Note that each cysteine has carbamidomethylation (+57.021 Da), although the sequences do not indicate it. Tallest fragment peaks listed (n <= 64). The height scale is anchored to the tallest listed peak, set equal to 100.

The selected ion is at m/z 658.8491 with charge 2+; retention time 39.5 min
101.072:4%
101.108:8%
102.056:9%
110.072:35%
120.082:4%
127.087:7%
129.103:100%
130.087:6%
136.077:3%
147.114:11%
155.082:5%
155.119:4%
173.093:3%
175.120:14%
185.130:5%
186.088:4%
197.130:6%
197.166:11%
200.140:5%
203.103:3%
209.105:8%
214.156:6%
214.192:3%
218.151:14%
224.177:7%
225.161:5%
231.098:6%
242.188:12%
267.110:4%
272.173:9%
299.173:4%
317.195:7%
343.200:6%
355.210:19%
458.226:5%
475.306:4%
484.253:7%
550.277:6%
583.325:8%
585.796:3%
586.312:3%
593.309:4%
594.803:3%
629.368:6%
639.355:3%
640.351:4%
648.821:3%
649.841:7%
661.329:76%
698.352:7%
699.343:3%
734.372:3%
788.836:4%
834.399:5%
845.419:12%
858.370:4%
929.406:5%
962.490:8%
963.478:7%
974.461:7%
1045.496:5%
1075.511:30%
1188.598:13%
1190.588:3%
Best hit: KLTEFDVEHAK
How sure: 99%
Lower-ranked matches: none
Calculated mass: 1315.6772 Da; Matched intensity: 57%; Protein match: Mitochondrial 37S ribosomal protein MRPS35 (CAALFM_C205300CA, A0A1D8PHE0); Position in protein: 236-246; Taxon: Candida albicans; Neutral mass: 1315.684 Da
Ions assigned:
101.108,a1
102.056,Imm-E
110.072,Imm-H
120.082,Imm-F
129.103,y1-H2O
130.087,y1-NH3
147.114,y1
200.140,y2-H2O
214.192,a2
218.151,y2
224.177,b2-H2O
225.161,b2-NH3
242.188,b2
355.210,y3
484.253,y4
550.277,b9++
583.325,y5
585.796,b10++
594.803,y10++
649.841,precursor-H2O++
698.352,y6
734.372,b6
845.419,y7
962.490,b8
974.461,y8
1075.511,y9
1188.598,y10

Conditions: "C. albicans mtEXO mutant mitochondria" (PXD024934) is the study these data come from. Origin (species): Candida albicans. Conditions of this sample: material: isolated mitochondria; extract: FASP trypsin digest. Digestion enzyme: trypsin. How were the spectra acquired? On LTQ Orbitrap Elite, using HCD.